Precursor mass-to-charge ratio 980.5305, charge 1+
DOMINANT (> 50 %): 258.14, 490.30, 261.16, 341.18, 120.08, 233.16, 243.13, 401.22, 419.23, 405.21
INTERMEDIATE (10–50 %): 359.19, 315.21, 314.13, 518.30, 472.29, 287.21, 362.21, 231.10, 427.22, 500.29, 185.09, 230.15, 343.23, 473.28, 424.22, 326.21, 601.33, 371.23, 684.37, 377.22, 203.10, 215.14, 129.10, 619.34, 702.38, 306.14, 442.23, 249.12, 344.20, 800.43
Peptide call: FLTGVTTEL, probability 99%
Calculated mass: 979.5226 Da; Explained intensity: 52%; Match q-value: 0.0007; Protein: Zinc finger protein 518A (ZNF518A, Q6AHZ1); Position in protein: 494-502; Protein's organism: Homo sapiens; Observed mass: 979.523 Da; Order not fixed by the main ion series: F1-L2, T7-L9
Interpreted peaks:
m/z 120.08: Imm-F
m/z 233.16: a_2+
m/z 243.13: y_2-H2O+
m/z 258.14: int. TGV
m/z 261.16: b_2+
m/z 359.19: int. TGVT
m/z 362.21: b_3+
m/z 371.23: int. LTGV
m/z 401.22: b_4-H2O+
m/z 419.23: b_4+
m/z 490.30: a_5+
m/z 500.29: b_5-H2O+
m/z 518.30: b_5+
m/z 601.33: b_6-H2O+
m/z 619.34: b_6+
m/z 702.38: b_7-H2O+

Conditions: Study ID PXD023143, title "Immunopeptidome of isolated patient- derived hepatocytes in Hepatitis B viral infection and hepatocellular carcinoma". Organism(s): Homo sapiens. The sample: extract: HLA-I bound peptides (immunoprecipitation). Note that the peptides were measured with no protease digestion. Instrument: Orbitrap Fusion Lumos (fragmentation by HCD).